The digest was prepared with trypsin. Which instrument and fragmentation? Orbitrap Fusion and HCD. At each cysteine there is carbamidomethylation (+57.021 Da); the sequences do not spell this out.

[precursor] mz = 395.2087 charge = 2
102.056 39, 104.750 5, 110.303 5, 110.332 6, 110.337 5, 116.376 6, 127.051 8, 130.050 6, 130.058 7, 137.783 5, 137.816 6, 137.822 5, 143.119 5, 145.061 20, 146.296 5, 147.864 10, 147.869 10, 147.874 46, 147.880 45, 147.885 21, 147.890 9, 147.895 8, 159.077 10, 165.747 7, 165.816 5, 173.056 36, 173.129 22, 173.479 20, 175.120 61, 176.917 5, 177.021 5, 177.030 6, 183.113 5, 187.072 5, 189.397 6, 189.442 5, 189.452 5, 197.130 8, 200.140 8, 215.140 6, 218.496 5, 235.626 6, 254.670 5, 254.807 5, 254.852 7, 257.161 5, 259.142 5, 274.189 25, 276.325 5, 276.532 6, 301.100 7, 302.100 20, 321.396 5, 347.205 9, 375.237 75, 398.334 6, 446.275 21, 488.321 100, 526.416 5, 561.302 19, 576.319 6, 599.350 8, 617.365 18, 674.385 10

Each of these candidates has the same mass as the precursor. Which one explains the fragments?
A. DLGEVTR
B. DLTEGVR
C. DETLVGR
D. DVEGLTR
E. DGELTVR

E
Matches among the b and y ions: 4 for A, 4 for B, 2 for C, 3 for D and 8 for E.

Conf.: firm
Annotation: 102.056 immonium E, 145.061 a2+, 159.077 internal GE-CO, 173.056 b2+, 175.120 y1+, 187.072 internal GE, 197.130 internal LT-H2O, 215.140 internal LT, 257.161 y2-NH3+, 274.189 y2+, 302.100 b3+, 375.237 y3+, 488.321 y4+, 599.350 y5-H2O+, 617.365 y5+, 674.385 y6+